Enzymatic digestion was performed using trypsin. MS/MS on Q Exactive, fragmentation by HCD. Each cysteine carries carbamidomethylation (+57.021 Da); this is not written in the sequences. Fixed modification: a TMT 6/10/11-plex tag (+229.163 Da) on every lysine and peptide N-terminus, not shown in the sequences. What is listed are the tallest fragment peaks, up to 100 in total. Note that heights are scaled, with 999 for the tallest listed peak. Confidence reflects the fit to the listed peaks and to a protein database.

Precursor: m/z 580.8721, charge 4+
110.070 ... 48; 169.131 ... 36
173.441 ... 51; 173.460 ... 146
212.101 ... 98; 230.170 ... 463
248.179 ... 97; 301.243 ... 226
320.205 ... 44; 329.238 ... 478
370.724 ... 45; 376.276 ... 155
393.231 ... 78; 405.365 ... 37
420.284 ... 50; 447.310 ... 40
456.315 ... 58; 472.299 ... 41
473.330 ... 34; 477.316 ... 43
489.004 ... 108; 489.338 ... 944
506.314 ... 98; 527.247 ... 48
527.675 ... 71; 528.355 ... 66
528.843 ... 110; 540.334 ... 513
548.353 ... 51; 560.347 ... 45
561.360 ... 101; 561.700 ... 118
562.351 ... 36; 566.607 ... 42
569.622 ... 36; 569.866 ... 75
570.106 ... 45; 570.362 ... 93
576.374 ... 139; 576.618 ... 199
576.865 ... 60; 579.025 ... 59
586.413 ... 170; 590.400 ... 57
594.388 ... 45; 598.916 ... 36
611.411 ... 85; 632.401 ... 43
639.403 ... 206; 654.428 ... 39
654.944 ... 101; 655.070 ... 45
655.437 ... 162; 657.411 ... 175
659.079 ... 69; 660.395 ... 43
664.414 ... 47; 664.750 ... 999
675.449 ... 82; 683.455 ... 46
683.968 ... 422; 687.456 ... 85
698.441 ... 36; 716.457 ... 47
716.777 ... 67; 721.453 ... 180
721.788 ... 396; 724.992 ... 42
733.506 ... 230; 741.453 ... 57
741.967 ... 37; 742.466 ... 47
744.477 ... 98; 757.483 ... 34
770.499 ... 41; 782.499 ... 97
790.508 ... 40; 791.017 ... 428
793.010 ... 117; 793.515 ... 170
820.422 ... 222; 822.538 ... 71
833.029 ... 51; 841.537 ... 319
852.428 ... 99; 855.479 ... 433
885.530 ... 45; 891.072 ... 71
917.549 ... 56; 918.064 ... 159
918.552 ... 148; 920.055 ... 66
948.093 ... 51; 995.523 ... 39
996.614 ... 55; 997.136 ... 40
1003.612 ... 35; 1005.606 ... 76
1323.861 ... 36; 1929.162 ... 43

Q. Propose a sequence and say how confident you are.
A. VPNVTDVGLKPRPIK
Confidence: high

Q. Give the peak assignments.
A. int(PN) (212.10) | intact tag (230.17) | y4³⁺ (248.18) | a1 (301.24) | b1 (329.24) | y1 (376.28) | y5²⁺ (420.28) | y8³⁺ (456.32) | y9³⁺ (489.34) | int(PNVTD) (527.25) | y10³⁺ (527.68) | b3 (540.33) | y11³⁺ (561.36) | precursor-H2O⁴⁺ (576.37) | precursor-NH3⁴⁺ (576.62) | precursor-NH3⁴⁺ isotope (576.87) | b12³⁺ (579.03) | y3 (586.41) | y6-NH3²⁺ (590.40) | y12³⁺ (594.39) | y6²⁺ (598.92) | a4 (611.41) | y13³⁺ (632.40) | b4 (639.40) | y14³⁺ (664.75) | y8-NH3²⁺ (675.45) | y8²⁺ (683.97) | y9-NH3²⁺ (724.99) | y9²⁺ (733.51) | b10²⁺ (741.45) | y10-NH3²⁺ (782.50) | y10²⁺ (791.02) | y5-NH3 (822.54) | y11-NH3²⁺ (833.03) | y11²⁺ (841.54) | b6 (855.48) | y12²⁺ (891.07) | y13²⁺ (948.09) | y14²⁺ (996.61)

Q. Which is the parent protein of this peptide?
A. Peroxisomal fatty acid beta-oxidation multifunctional protein AIM1 (AIM1, Q9ZPI6), residues 296 to 310 (other genes whose proteins hold it: 2).